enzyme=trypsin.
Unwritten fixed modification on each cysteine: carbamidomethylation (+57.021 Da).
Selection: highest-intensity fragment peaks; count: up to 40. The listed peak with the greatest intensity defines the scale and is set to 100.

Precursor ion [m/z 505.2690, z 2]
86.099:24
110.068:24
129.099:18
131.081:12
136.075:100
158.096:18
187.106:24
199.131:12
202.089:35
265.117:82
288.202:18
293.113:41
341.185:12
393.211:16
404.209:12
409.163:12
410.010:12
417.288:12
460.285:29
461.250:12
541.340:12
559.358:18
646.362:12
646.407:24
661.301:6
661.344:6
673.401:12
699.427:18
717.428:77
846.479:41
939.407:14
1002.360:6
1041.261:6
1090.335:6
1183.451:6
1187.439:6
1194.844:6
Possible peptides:
1. YEASVTALR (confidence 99%)
Formula: C44H72N12O15
Theoretical neutral mass: 1008.5240 Da
Intensity explained: 66%
Observed mass: 1008.523 Da
Order taken from the database: T6-A7, L8-R9
Peak annotations: 136.08: immonium Y, 265.12: a2, 717.43: y7, 293.11: b2, 846.48: y8, 460.29: y4, 646.41: y6, 86.10: immonium L/I, 187.11: internal SV, 158.10: y1-NH3, 288.20: y2, 559.36: y5, 699.43: y7-H2O, 541.34: y5-H2O